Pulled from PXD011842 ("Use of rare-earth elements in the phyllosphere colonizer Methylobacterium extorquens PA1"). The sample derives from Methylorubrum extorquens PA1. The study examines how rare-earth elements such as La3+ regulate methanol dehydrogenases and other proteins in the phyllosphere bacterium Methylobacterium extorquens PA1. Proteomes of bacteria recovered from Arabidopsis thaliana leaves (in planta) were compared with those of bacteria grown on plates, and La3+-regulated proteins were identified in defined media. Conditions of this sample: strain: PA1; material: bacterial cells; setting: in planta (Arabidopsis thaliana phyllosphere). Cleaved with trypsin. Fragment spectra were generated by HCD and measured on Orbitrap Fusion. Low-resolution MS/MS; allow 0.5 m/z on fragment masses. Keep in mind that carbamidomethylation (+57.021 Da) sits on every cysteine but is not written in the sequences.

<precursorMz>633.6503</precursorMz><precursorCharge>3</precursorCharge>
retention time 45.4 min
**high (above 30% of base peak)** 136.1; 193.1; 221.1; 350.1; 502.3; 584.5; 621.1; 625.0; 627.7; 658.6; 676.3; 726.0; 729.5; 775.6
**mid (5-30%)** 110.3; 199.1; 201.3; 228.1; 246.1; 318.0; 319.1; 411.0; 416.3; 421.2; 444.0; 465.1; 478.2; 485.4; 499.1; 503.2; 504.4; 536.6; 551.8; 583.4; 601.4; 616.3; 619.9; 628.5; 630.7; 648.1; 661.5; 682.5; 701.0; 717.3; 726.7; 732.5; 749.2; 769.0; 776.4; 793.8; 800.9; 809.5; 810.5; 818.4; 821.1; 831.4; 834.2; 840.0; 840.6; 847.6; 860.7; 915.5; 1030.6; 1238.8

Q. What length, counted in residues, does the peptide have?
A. Residue count: 18.

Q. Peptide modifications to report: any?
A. No, there is none to report.

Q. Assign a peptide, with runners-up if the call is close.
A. GYEVVLAHDGEAGVQQAR
Conf.: secure, 99%

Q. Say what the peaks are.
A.
imm(Y): 136.1
a2: 193.1
b2: 221.1
y2: 246.1
b3: 350.1
y4: 502.3
y4 13C: 503.2
y5-H2O: 583.4
y11 2+: 584.5
y5: 601.4
y12 2+: 619.9
b12 2+: 621.1
precursor-H2O 3+: 627.7
y6: 658.6
b6: 661.5
y13 2+: 676.3
y14 2+: 726.0
y7: 729.5
b7: 732.5
y15 2+: 775.6
b16-H2O 2+: 818.4
y16 2+: 840.0
y9: 915.5
y10: 1030.6

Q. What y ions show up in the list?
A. y2, y4, y5, y6, y7, y9, y10, y11, y12, y13, y14, y15 and y16.

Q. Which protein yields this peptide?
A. Response regulator (BK022_05360, A0A1S1PBS8), residues 26 to 43 (shared; other genes: 1).

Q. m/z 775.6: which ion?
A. The m/z 775.6 peak is y15 2+, meaning the last 15 residues (VVLAHDGEAGVQQAR), charge 2+.

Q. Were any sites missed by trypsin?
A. The peptide contains none.